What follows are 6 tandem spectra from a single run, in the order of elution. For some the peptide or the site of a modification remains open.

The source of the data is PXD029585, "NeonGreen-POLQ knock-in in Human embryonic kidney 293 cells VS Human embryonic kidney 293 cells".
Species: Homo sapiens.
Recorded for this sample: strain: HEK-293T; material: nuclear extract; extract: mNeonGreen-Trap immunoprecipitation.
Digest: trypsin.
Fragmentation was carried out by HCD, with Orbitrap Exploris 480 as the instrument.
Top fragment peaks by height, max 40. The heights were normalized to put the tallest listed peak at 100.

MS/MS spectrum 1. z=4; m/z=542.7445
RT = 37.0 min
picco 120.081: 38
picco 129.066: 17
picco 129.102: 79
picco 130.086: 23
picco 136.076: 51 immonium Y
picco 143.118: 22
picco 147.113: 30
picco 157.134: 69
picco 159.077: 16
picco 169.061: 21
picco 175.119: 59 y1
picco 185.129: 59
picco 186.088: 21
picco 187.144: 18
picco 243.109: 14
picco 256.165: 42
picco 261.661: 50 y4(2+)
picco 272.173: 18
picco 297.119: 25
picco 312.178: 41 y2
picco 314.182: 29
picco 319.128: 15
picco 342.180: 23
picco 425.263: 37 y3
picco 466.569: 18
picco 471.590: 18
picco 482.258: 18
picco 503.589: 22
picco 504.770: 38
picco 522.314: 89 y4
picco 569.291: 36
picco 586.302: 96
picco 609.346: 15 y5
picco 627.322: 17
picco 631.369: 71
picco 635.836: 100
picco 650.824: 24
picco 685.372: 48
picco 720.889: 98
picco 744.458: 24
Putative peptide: EGQEDQGLTKDYGNSPLHR with an aluminium ion in place of three protons (+23.958 Da); the site is not settled (low)

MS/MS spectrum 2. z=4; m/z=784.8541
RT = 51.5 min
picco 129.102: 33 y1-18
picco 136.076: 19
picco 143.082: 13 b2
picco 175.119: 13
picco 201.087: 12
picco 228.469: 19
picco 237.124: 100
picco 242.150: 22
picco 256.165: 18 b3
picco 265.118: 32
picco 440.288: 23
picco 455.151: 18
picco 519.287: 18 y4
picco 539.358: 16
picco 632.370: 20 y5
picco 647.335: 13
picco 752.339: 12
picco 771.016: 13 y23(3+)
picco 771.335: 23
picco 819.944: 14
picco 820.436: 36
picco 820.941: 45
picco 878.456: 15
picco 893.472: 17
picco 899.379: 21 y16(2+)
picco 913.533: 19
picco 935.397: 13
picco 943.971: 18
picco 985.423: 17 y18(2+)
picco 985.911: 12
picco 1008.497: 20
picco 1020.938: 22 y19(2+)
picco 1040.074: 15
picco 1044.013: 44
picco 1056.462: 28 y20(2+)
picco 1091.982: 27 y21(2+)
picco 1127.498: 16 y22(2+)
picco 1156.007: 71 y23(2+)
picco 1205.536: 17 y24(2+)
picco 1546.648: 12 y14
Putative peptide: AAIQGNGDVGAAAATAHNGFSCS[Dehydrated]NCSM[Oxidation]LSERK (very low); or AAIQGNGDVGAAAATAHNGFS[Dehydrated]CSNCSM[Oxidation]LSERK (very low); or AAIQGNGDVGAAAATAHNGFSCSNCS[Dehydrated]M[Oxidation]LSERK (very low)
Same sequence; the site is what is uncertain.

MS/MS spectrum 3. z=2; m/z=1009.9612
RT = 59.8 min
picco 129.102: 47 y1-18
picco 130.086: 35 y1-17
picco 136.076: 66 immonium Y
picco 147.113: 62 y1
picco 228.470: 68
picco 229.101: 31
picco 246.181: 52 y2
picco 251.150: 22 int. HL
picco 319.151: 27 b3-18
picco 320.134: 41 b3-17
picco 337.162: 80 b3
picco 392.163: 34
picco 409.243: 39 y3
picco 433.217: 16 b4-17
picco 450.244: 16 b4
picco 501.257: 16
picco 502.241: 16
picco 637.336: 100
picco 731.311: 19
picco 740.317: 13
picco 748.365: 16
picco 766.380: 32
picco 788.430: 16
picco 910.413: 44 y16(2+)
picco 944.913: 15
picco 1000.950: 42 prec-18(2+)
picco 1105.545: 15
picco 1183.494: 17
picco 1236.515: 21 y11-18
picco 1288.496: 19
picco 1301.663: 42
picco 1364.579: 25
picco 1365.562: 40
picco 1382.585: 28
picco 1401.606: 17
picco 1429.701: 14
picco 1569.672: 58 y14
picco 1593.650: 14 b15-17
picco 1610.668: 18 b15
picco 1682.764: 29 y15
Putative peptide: QAHLCVLASNCD[Dehydrated]EPM[Oxidation]YVK (very low); or QAHLCVLAS[Dehydrated]NCDEPM[Oxidation]YVK (very low); or QAHLCVLASNCDE[Dehydrated]PM[Oxidation]YVK (very low)
Same sequence; the site is what is uncertain.

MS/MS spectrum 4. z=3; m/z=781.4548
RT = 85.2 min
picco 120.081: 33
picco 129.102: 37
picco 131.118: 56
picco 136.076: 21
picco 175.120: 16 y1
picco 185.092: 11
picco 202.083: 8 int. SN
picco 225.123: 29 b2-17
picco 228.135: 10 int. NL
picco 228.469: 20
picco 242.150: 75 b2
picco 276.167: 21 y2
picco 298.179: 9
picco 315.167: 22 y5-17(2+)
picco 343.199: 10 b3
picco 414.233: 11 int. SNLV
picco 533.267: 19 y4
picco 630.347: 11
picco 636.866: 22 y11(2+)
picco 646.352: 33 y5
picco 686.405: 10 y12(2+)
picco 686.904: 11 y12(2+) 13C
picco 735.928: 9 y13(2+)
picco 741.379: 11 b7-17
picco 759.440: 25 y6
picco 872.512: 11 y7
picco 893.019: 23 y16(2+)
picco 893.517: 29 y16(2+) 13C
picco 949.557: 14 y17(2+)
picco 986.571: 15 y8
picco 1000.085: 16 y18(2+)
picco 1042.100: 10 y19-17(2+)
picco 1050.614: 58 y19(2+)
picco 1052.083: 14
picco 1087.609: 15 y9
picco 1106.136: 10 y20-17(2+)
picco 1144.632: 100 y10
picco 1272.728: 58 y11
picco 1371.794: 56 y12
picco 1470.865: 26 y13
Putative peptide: IQTTLSNLVVKGTNLIIQETR at M+1 (very high)

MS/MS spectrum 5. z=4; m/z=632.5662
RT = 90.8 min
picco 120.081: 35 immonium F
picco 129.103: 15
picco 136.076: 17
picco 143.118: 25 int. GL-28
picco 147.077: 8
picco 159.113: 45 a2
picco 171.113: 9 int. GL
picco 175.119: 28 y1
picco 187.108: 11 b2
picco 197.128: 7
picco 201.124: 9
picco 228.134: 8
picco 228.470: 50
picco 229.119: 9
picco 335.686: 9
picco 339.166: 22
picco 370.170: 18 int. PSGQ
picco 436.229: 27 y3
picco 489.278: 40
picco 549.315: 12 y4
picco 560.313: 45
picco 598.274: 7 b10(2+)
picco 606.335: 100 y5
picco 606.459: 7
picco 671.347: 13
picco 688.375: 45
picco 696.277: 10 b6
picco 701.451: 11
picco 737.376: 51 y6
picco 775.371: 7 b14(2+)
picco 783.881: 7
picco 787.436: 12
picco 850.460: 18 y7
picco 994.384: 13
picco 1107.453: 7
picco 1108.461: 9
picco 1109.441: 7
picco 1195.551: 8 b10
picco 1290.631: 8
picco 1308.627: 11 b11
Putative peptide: SVDQLEKEIELPSGQLMGLFNR plus an aluminium ion in place of three protons (+23.958 Da), site not determined (high)

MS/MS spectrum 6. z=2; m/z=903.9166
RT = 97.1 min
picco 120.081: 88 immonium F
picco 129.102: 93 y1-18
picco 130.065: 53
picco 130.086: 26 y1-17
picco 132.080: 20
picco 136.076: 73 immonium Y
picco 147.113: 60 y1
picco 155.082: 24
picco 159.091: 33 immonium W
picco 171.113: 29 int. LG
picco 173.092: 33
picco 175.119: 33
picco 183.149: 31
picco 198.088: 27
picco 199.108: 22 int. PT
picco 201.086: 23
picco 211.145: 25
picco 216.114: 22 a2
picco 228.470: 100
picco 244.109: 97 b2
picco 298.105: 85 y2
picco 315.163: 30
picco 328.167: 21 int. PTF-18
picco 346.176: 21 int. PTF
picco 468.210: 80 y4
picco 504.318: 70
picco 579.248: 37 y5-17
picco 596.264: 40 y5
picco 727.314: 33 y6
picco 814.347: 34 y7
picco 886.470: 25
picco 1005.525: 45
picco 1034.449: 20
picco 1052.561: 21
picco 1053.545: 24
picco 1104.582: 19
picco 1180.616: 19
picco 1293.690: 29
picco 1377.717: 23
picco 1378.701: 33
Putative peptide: GWAPTFLGYSMQGLC[Trioxidation]K (low)